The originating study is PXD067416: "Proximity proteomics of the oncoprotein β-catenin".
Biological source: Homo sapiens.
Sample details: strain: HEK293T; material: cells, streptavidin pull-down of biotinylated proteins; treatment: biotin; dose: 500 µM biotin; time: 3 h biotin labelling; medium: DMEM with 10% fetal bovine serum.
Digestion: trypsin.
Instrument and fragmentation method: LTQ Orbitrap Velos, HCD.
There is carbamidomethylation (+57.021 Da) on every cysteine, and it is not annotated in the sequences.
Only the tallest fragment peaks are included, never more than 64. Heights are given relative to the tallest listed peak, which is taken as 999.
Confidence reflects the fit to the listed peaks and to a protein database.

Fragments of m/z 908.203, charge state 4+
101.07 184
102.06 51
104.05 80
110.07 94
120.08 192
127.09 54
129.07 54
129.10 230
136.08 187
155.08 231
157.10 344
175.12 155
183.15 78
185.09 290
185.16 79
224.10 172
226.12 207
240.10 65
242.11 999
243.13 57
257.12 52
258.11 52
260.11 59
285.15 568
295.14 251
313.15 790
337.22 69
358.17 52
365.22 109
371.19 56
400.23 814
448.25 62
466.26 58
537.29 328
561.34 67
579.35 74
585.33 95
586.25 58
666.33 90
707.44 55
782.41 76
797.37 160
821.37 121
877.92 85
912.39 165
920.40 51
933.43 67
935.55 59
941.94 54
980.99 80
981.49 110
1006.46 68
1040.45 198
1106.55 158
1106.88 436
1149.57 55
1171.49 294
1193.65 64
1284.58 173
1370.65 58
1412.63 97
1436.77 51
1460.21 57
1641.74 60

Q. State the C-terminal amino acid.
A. R, that is, arginine.

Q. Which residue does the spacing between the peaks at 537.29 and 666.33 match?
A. The two peaks differ by 129.04; this matches glutamate (E), residue mass 129.04.

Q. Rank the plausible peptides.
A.
1. SPGAPGPLTLKEVEELEQLTQQLMQDMEHPQR 99%

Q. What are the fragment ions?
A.
  101.07 imm(Q)
  102.06 imm(E)
  104.05 imm(M)
  110.07 imm(H)
  127.09 internal PG-CO
  129.07 internal GA
  155.08 internal PG
  157.10 a2
  175.12 y1
  185.09 b2
  224.10 b3-H2O
  226.12 internal PQ
  240.10 internal EQ-H2O
  242.11 b3
  243.13 internal EL
  257.12 internal QQ
  258.11 internal EQ
  260.11 internal MQ
  285.15 a4
  295.14 b4-H2O
  313.15 b4
  358.17 internal TQQ
  365.22 internal PGPL
  371.19 internal LEQ
  400.23 y3
  466.26 internal PGPLT
  537.29 y4
  579.35 internal PGPLTL
  586.25 y9^2
  666.33 y5
  797.37 y6
  821.37 y13^2
  877.92 y14^2
  912.39 y7
  933.43 y15-NH3^2
  941.94 y15^2
  1006.46 y16^2
  1040.45 y8
  1106.55 y28^3
  1106.88 y28^3 13C
  1171.49 y9
  1284.58 y10
  1412.63 y11
  1641.74 y13

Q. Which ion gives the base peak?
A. m/z 242.11: b3, the first 3 residues (SPG), charge 1+.

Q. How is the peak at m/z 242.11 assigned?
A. m/z 242.11 is identified as b3, representing the first 3 residues (SPG), charge 1+.

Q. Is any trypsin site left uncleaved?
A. Cleavage did not occur after K11; the total is 1.